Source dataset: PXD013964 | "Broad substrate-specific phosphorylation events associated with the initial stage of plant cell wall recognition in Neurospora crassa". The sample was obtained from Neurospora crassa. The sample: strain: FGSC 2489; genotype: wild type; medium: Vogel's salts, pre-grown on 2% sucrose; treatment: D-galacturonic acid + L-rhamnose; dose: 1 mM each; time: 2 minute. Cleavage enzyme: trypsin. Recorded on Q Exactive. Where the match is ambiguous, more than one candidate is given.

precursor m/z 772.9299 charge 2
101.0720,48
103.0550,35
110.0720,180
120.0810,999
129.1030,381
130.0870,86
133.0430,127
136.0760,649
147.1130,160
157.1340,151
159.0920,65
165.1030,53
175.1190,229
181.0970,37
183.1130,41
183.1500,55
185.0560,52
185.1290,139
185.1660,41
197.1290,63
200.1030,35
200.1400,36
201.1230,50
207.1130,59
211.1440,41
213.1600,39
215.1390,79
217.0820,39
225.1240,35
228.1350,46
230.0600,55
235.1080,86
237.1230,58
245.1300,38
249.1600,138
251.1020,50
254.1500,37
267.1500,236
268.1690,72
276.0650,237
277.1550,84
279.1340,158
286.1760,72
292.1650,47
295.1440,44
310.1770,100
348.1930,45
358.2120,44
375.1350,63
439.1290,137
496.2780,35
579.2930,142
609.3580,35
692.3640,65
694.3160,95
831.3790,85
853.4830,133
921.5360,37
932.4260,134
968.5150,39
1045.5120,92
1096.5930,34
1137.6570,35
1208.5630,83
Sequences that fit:
  ALTYKDPFLSVYK, fairly high, 90%
Theoretical neutral mass: 1543.8286 Da; Error: +10.7 ppm; Bond coverage: 8 of 12; Protein: Nitrite reductase [NAD(P)H] (nit-6, P38681); Organism: Neurospora crassa
Annotated peaks: F immonium at 120.0810, Y immonium at 136.0760, y1-H2O at 129.1030, y1 at 147.1130, a2 at 157.1340, b2 at 185.1290, y7 at 853.4830, y2 at 310.1770, y1-NH3 at 130.0870, int LT at 215.1390, b3 at 286.1760, b3-H2O at 268.1690, b6 at 692.3640, int LT-H2O at 197.1290, int LS at 201.1230, y2-H2O at 292.1650, int FLS at 348.1930, int PFL at 358.2120, int LS-H2O at 183.1130, y8 at 968.5150, int PF at 245.1300, y5 at 609.3580, y4 at 496.2780